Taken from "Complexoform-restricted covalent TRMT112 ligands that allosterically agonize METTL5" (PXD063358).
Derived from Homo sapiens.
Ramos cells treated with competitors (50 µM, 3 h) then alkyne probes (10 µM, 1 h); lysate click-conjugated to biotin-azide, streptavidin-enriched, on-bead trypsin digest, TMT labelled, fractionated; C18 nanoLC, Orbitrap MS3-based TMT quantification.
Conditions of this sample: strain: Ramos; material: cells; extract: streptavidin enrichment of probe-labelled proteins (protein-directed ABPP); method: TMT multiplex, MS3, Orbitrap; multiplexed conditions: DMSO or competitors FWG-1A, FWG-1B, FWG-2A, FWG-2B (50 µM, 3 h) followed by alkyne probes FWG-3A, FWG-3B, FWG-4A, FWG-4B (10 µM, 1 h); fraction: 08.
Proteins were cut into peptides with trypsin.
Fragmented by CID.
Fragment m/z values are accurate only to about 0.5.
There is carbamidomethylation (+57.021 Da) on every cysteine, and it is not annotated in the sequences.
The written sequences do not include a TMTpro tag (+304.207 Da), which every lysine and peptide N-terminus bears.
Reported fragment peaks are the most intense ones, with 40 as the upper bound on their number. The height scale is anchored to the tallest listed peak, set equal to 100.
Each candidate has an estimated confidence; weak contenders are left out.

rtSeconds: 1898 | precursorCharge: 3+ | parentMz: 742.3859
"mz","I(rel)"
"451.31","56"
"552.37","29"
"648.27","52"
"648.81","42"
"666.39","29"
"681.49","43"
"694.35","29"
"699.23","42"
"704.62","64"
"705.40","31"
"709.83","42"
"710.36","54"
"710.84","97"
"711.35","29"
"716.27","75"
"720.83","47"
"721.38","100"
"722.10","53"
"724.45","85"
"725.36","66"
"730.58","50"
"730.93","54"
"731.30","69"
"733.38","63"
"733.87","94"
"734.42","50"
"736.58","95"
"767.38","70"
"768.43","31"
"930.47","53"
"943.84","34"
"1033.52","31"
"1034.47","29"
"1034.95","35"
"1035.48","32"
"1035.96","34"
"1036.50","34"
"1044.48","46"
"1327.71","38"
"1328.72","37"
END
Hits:
- YAVQYDNHYTNTK	0.99
Molecular formula: C88[13C]14H151N21[15N]4O30
Calculated mass: 2224.1410 Da
Error: -2.3 ppm
Share of listed intensity explained: 25%
Bonds covered: 7 of 12
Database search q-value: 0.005
Protein match: tRNA-dihydrouridine(20) synthase [NAD(P)+]-like (DUS2, Q9NX74)
Location: 270-282
Species: Homo sapiens
Measured neutral mass: 2224.136 Da
Stretches of unproven order: Y1-Q4, Y5-D6, N7-H8
Peak assignments: 451.31 [y1], 552.37 [y2], 666.39 [y3], 767.38 [y4], 930.47 [y5], 730.58 [y9++], 1044.48 [b6], 648.27 [b8++], 736.58 [precursor-H2O+++], 768.43 [y4 isotope]